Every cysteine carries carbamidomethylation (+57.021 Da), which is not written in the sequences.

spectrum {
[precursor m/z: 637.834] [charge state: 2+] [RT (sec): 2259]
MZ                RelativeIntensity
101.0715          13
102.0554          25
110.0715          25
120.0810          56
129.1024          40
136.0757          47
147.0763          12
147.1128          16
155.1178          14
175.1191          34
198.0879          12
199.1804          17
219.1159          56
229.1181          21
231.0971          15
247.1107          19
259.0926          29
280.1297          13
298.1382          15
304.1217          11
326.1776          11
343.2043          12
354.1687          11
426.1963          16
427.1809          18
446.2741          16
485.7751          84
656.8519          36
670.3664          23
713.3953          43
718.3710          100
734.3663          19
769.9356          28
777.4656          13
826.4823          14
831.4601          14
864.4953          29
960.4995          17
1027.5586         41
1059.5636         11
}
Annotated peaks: 101.0715 -> a1; 102.0554 -> immonium E; 120.0810 -> immonium F; 175.1191 -> y1; 198.0879 -> b2-H2O; 298.1382 -> b3-NH3; 326.1776 -> y3-NH3; 343.2043 -> y3; 426.1963 -> b4-H2O; 427.1809 -> b4-NH3; 718.3710 -> y6; 831.4601 -> y7; 960.4995 -> y8; 1059.5636 -> y9
Sequences that fit:
#1 QSVEIPFMPAR [confident]
Calculated mass: 1273.6489 Da; Cleavages seen: 6 of 10; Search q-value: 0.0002; Measured neutral mass: 1273.653 Da; Order taken from the database: Q1-S2, P6-M8, P9-A10

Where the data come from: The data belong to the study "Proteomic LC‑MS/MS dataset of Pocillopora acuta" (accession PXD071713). Organism: Pocillopora acuta. Conditions of this sample: material: whole larvae (pool of 10); time: stage 4 settler. Protease: trypsin. Instrument: Q Exactive HF, HCD.